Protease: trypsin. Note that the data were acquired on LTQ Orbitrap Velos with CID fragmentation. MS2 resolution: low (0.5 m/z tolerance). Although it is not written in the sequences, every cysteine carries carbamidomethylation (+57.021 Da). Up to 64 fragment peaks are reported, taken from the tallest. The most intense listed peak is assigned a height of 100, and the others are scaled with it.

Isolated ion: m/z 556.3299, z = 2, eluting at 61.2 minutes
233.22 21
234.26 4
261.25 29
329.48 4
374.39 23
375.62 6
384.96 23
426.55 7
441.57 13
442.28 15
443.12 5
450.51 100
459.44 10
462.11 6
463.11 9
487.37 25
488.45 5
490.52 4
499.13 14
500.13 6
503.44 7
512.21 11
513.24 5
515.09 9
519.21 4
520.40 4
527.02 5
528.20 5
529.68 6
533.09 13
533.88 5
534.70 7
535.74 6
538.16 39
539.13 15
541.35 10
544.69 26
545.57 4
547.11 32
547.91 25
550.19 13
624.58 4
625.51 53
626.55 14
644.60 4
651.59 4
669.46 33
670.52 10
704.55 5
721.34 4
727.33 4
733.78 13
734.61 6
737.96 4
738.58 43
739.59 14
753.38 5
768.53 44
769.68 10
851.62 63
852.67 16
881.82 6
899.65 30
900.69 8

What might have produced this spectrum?
1. FLILPDM[+15.9949]LK[+6.0201] (0.95)

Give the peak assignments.
a2 (233.22), b2 (261.25), b3 (374.39), y7(2+) (426.55), a4 (459.44), b4 (487.37), b4+i (488.45), prec-18(2+) (547.11), y5 (625.51), y5+i (626.55), y6 (738.58), y6+i (739.59), y7 (851.62), y7+i (852.67)

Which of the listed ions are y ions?
y5, y6 and y7.

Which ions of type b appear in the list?
b2, b3 and b4.

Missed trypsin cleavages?
No missed cleavages.